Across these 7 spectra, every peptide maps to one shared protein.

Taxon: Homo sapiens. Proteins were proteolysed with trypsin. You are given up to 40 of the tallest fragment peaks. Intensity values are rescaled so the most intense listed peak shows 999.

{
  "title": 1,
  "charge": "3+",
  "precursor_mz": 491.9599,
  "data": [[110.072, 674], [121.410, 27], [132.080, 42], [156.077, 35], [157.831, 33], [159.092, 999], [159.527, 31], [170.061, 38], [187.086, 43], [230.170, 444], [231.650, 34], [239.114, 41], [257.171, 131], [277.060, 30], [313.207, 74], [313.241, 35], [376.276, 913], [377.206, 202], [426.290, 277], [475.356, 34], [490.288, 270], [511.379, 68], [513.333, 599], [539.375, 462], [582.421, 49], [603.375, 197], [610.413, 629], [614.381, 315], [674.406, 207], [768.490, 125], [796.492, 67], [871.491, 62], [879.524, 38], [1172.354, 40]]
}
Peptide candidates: {"(+229.16)-M(+15.99)LLAWTHK(+229.16)": "secure, 99%"}
Fragment matches: y1 = 376.276 | y2 = 513.333 | y2²⁺ = 257.171 | y3 = 614.381 | y5 = 871.491 | b1 = 377.206 | b2 = 490.288 | b3 = 603.375 | b4 = 674.406 | b2-CH4SO = 426.290 | b3-CH4SO = 539.375 | b4-CH4SO = 610.413 | b5-CH4SO = 796.492 | internal-TH = 239.114 | imm H = 110.072 | imm W = 159.092 | cleaved tag = 230.170

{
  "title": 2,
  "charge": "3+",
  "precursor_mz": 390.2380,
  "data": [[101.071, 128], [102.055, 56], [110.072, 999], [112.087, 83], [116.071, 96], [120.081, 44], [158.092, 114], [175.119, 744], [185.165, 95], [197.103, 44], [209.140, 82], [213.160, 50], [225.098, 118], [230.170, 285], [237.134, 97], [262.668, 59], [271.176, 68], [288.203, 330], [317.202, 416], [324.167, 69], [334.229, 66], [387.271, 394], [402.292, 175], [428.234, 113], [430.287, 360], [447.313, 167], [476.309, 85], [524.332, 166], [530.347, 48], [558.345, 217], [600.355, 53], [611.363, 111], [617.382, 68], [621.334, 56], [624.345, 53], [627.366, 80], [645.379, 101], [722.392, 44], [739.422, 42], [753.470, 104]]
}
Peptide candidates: {"(+229.16)-SIQSHVIR": "secure, 99%"}
Fragment matches: y1 = 175.119 | y2 = 288.203 | y3 = 387.271 | y4 = 524.332 | y4²⁺ = 262.668 | y5 = 611.363 | y6 = 739.422 | b1 = 317.202 | b2 = 430.287 | b3 = 558.345 | b4 = 645.379 | y1-NH3 = 158.092 | y2-NH3 = 271.176 | y6-NH3 = 722.392 | b4-H2O = 627.366 | a2 = 402.292 | a3 = 530.347 | a4 = 617.382 | internal-VI-CO = 185.165 | internal-SH-CO = 197.103 | internal-HV-CO = 209.140 | internal-VI = 213.160 | internal-SH = 225.098 | internal-HV = 237.134 | internal-SHV = 324.167 | imm Q = 101.071 | imm H = 110.072 | imm R-NH3 = 112.087 | cleaved tag = 230.170

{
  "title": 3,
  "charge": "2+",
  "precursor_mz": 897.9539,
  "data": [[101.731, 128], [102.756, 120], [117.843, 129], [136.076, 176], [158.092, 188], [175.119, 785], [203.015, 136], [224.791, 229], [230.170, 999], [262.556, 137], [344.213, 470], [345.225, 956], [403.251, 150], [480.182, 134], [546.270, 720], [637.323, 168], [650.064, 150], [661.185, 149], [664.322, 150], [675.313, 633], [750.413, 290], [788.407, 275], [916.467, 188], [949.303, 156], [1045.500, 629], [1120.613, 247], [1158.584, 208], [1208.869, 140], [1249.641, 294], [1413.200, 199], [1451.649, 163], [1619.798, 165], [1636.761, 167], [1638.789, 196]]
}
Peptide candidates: {"(+229.16)-NSDELQELYEGLR": "secure, 99%"}
Fragment matches: y1 = 175.119 | y3 = 345.225 | y5 = 637.323 | y6 = 750.413 | y9 = 1120.613 | y10 = 1249.641 | b1 = 344.213 | b3 = 546.270 | b4 = 675.313 | b5 = 788.407 | b6 = 916.467 | b7 = 1045.500 | b8 = 1158.584 | y1-NH3 = 158.092 | a2 = 403.251 | imm Y = 136.076 | cleaved tag = 230.170

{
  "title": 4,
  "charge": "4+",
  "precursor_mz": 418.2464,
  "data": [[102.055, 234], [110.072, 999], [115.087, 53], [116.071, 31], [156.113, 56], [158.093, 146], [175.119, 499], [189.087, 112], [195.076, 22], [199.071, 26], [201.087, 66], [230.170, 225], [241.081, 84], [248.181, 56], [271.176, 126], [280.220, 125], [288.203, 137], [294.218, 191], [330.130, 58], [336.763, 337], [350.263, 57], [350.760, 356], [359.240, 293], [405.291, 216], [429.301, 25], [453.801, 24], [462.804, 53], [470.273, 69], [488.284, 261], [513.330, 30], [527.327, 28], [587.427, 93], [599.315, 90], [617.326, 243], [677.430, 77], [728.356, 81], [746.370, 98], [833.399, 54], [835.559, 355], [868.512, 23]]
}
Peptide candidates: {"(+229.16)-K(+229.16)IHSQ(+0.98)EEALR": "secure, 99%"}
Fragment matches: y1 = 175.119 | y2 = 288.203 | y3 = 359.240 | y4 = 488.284 | y5 = 617.326 | y6 = 746.370 | y7 = 833.399 | b1 = 587.427 | b1²⁺ = 294.218 | b2²⁺ = 350.760 | b4²⁺ = 462.804 | b5²⁺ = 527.327 | y1-NH3 = 158.093 | y2-NH3 = 271.176 | y4-H2O = 470.273 | y5-H2O = 599.315 | y6-H2O = 728.356 | b4-H2O²⁺ = 453.801 | internal-EA = 201.087 | internal-EEA = 330.130 | imm E = 102.055 | imm H = 110.072 | cleaved tag = 230.170

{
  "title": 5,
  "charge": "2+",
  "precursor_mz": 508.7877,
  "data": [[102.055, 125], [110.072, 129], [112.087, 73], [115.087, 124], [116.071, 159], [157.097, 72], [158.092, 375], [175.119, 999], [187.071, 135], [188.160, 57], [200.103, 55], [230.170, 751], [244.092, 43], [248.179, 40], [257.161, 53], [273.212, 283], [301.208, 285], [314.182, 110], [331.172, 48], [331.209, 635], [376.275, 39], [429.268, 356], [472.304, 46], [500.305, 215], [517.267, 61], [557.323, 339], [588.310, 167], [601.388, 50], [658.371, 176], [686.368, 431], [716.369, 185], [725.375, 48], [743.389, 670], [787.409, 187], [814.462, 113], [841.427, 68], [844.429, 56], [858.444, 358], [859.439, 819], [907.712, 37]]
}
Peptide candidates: {"(+229.16)-AQAGEGVR": "secure, 99%"}
Fragment matches: y1 = 175.119 | y3 = 331.209 | y6 = 588.310 | y7 = 716.369 | b1 = 301.208 | b2 = 429.268 | b3 = 500.305 | b4 = 557.323 | b5 = 686.368 | b6 = 743.389 | y1-NH3 = 158.092 | y2-NH3 = 257.161 | y3-NH3 = 314.182 | b6-H2O = 725.375 | a1 = 273.212 | a3 = 472.304 | a5 = 658.371 | internal-GV = 157.097 | internal-GE = 187.071 | internal-QA = 200.103 | internal-GEG = 244.092 | imm E = 102.055 | imm R-NH3 = 112.087 | cleaved tag = 230.170

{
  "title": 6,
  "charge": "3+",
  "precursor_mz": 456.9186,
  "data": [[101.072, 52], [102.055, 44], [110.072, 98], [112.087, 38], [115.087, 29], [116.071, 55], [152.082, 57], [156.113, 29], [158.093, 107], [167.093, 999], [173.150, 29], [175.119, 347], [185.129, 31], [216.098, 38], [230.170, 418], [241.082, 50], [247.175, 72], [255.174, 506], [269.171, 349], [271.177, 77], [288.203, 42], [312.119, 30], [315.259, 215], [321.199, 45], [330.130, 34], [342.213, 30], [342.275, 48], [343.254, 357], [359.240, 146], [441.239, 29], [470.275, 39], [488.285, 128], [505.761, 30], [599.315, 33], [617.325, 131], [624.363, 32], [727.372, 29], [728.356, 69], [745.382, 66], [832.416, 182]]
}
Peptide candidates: {"(+229.16)-IH(+57.02)SQEEALR": "probable, 90%"}
Fragment matches: y1 = 175.119 | y2 = 288.203 | y3 = 359.240 | y4 = 488.285 | y5 = 617.325 | y6 = 745.382 | y7 = 832.416 | b1 = 343.254 | b2²⁺ = 269.171 | b3 = 624.363 | b5²⁺ = 441.239 | b6²⁺ = 505.761 | y1-NH3 = 158.093 | y2-NH3 = 271.177 | y3-NH3 = 342.213 | y4-H2O = 470.275 | y5-H2O = 599.315 | y6-H2O = 727.372 | y6-NH3 = 728.356 | a1 = 315.259 | internal-AL = 185.129 | internal-SQ = 216.098 | internal-EEA-H2O = 312.119 | internal-EEA = 330.130 | imm Q = 101.072 | imm E = 102.055 | imm H = 110.072 | imm R-NH3 = 112.087 | cleaved tag = 230.170

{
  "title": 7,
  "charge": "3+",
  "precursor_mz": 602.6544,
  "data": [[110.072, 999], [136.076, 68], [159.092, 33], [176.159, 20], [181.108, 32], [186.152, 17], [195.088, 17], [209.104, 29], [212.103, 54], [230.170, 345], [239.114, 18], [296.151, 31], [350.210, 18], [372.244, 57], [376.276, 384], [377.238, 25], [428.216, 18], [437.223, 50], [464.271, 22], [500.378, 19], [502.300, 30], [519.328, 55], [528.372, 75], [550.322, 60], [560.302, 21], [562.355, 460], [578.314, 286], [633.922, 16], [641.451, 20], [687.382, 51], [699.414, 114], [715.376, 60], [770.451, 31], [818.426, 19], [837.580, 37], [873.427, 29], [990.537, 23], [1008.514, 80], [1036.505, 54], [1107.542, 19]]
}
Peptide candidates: {"(+229.16)-FSNHTGYAHWK(+229.16)": "secure, 99%"}
Fragment matches: y1 = 376.276 | y2 = 562.355 | y3 = 699.414 | y3²⁺ = 350.210 | y4 = 770.451 | y6 = 990.537 | b1 = 377.238 | b2 = 464.271 | b3 = 578.314 | b4 = 715.376 | b6²⁺ = 437.223 | b7 = 1036.505 | b8 = 1107.542 | b3-H2O = 560.302 | b6-H2O²⁺ = 428.216 | a3 = 550.322 | a4 = 687.382 | a7 = 1008.514 | internal-AH-CO = 181.108 | internal-AH = 209.104 | internal-HT = 239.114 | imm H = 110.072 | imm Y = 136.076 | imm W = 159.092 | cleaved tag = 230.170

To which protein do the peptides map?
Pyridoxal kinase (PDXK, O00764).

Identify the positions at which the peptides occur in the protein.
SIQSHVIR (9-16), FSNHTGYAHWK (43-53), NSDELQELYEGLR (58-70), KIHSQEEALR (161-170), IHSQEEALR (162-170), MLLAWTHK (240-247), AQAGEGVR (276-283).

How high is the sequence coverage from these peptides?
They cover 19% of the protein, 58 of its 312 residues.